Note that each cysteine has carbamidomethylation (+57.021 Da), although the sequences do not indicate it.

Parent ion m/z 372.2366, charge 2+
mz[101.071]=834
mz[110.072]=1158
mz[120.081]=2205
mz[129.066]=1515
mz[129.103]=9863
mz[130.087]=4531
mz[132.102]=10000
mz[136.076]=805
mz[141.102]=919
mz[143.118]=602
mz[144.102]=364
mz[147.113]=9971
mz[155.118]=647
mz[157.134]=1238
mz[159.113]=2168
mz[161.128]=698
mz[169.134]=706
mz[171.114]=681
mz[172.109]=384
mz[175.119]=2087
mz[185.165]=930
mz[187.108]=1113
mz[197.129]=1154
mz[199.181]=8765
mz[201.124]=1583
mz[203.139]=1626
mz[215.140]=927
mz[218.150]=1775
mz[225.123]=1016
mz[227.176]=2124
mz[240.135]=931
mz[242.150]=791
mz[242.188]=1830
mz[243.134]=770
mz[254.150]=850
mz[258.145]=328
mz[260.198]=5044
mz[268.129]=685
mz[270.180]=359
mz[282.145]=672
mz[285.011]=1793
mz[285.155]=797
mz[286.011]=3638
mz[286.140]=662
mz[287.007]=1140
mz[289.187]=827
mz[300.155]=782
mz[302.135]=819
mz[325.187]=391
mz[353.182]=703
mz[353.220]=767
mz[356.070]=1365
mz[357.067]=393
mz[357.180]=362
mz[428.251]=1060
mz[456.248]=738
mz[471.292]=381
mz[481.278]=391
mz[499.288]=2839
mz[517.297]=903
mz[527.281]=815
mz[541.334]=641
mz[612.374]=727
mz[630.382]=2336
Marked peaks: 132.102 = y1, 203.139 = y2, 630.382 = y6, 242.188 = b2, 541.334 = b5, 612.374 = b6, 242.150 = y3-H2O, 353.220 = b3-H2O
Sequences that fit:
* LKELGAL [uncertain]
Precursor neutral mass: 742.459 Da

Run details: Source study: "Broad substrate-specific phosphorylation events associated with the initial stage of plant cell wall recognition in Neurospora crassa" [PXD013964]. Sample species: Neurospora crassa. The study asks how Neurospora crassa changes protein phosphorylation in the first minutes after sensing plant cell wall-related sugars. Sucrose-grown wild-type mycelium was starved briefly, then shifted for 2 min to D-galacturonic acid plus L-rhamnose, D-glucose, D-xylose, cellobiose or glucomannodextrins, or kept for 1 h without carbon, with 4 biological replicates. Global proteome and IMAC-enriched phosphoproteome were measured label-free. Digestion was done with trypsin. Recorded on Q Exactive.